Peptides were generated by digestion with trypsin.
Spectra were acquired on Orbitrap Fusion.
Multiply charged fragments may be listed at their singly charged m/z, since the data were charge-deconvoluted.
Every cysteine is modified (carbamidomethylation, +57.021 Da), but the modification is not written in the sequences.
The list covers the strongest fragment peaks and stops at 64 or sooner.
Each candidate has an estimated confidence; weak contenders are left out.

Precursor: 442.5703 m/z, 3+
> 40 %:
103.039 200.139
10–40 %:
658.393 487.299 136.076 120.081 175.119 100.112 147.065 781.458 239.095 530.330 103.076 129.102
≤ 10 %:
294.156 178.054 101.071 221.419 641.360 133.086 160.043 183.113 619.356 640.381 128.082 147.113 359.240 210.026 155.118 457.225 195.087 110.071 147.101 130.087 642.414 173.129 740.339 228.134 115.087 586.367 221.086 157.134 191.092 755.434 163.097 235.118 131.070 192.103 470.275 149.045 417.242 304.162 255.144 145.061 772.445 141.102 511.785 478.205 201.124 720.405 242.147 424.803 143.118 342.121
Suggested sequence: GHVYPDAVQALR, probability 0.99
Modifications: none
Calculated monoisotopic mass: 1324.6888 Da
Mass error: +0.2 ppm
Bonds covered: 7 of 11
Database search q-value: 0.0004
Neutral mass: 1324.689 Da
Order not fixed by the main ion series: G1-H2, P5-A7, A10-L11
Assignments:
ion	m/z
imm(Q)	101.071
imm(H)	110.071
imm(Y)	136.076
y_1	175.119
b_2	195.087
b_3	294.156
y_3	359.240
b_4	457.225
y_4-NH3	470.275
y_4	487.299
y_5	586.367
y_6-NH3	640.381
b_7	740.339